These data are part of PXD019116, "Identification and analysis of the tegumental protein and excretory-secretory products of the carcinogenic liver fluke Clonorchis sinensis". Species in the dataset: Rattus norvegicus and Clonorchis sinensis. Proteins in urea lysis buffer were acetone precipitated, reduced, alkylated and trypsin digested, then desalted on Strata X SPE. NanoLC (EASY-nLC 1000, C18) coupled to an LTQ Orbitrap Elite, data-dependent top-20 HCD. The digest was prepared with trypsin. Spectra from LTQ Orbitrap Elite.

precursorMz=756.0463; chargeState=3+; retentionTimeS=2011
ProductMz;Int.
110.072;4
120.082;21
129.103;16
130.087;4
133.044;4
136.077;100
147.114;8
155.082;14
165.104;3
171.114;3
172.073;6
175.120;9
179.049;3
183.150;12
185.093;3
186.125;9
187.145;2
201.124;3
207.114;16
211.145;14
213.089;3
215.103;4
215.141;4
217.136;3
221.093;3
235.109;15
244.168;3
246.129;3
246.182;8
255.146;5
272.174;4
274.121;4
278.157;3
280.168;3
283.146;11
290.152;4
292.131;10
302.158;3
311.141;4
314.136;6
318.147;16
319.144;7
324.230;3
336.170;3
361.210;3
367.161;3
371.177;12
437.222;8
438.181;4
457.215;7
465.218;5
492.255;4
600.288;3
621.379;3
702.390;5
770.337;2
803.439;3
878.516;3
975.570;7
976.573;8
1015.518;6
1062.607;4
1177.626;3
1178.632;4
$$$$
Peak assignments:
147.114,y1
246.182,y2
361.210,y3
492.255,y4
702.390,y6
803.439,y7
1015.518,y9
292.131,b3
129.103,y1-H2O
130.087,y1-NH3
274.121,b3-H2O
314.136,internal PDT
318.147,internal PGY
457.215,internal PIMD
465.218,internal YFPG
120.082,imm. F
136.077,imm. Y
Sequence: GAYFPGYFYGKPDTPIMDVK [strong, 90%]
Modifications: none | Formula: C109H152N22O29S | Calculated mass: 2265.0816 Da | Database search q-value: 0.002 | Protein match: F-type H+-transporting ATPase subunit f (CLF_100546, G7Y3P8) | Protein's organism: Clonorchis sinensis | Precursor neutral mass: 2265.117 Da | Peptide ends: one end was not made by the enzyme